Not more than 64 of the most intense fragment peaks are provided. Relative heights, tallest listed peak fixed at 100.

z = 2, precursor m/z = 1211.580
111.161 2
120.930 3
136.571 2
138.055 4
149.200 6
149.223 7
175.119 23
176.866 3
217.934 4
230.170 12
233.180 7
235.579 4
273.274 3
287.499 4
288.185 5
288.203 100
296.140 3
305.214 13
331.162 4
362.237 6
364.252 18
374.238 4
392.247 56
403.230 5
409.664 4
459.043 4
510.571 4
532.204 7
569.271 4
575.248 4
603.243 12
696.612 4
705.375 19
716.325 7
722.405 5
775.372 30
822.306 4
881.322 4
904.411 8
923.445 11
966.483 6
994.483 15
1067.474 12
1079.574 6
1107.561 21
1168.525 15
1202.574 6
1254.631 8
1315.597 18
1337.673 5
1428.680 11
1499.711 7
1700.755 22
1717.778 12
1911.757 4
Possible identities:
* [+304.2071]-SPTDW[+31.9898]ALFTYEGNSNDIR, probability 90%
PTMs: a TMTpro tag on the N-terminus and dioxidation on W5
Molecular formula: C100[13C]7H157N25[15N]2O37
Matched intensity: 79%
Bond coverage: 12 of 17
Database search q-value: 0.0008
Protein: Drebrin-like protein (Dbnl, Q62418)
Position in protein: 24-41
Species: Mus musculus
Observed mass: 2421.145 Da
Order not fixed by the main ion series: P2-D4, G12-N15
Assigned peaks:
175.119  y1
288.203  y2
403.230  y3
775.372  y7
904.411  y8
1067.474  y9
1168.525  y10
1315.597  y11
1428.680  y12
1499.711  y13
1717.778  y14
392.247  b1
705.375  b4
923.445  b5
994.483  b6
1107.561  b7
1254.631  b8
1700.755  y14-NH3
1337.673  b9-H2O
364.252  a1
966.483  a6
1079.574  a7
1202.574  precursor-H2O++
532.204  internal PTDW[+31.9898]
603.243  internal PTDW[+31.9898]A
716.325  internal PTDW[+31.9898]AL
305.214  cleaved tag

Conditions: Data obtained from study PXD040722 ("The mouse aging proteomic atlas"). The analysed material came from Mus musculus. Tissue pulverised in liquid nitrogen; whole-tissue lysate in Laemmli buffer or low-soluble fraction after SDS/water washes; S-Trap trypsin digestion, TMT16plex labelling, high-pH RP fractionation; nano-LC C18 on Orbitrap Fusion Lumos, positive DDA. Conditions of this sample: strain: C57BL/6J; genotype: wild type; mixed in run: ages 6, 15, 24 and 30 months. Proteins were subjected to digestion with trypsin. Mass spectrometer used: Orbitrap Fusion Lumos.